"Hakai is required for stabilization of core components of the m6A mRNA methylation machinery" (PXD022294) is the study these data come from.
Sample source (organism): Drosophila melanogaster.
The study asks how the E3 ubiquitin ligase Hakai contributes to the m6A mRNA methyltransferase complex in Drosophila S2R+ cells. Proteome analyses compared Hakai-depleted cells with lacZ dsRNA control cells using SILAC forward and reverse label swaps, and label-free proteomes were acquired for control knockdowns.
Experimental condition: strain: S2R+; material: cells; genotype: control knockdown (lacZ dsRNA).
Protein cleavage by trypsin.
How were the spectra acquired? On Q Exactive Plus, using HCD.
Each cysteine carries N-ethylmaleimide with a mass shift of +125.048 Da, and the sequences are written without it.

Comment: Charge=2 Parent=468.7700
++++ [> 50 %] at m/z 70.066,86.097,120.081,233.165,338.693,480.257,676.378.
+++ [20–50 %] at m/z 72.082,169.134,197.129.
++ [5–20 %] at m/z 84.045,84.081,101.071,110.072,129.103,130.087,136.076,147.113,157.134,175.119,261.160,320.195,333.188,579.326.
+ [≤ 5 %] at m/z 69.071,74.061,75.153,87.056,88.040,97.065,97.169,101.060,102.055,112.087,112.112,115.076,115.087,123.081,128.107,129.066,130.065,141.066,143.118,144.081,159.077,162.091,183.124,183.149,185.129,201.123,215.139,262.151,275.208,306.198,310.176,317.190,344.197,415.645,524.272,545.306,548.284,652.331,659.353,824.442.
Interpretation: FLPVFASR, probability 99%
Explained intensity: 78%
Cleavages seen: 6 of 7
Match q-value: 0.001
Source protein: RNA helicase (Prp16, Q9VY54)
Position in protein: 533-540
Order not fixed by the main ion series: F1-L2
Marked peaks:
ion	m/z
imm P	70.066
imm V	72.082
imm L/I	86.097
imm R-NH3	112.087
imm F	120.081
AS-H2O internal	141.066
AS internal	159.077
PV-CO internal	169.134
y1+	175.119
PV internal	197.129
a2+	233.165
b2+	261.160
y2+	262.151
y3+	333.188
y6++	338.693
PVF internal	344.197
y4+	480.257
y5+	579.326
y6-NH3+	659.353
y6+	676.378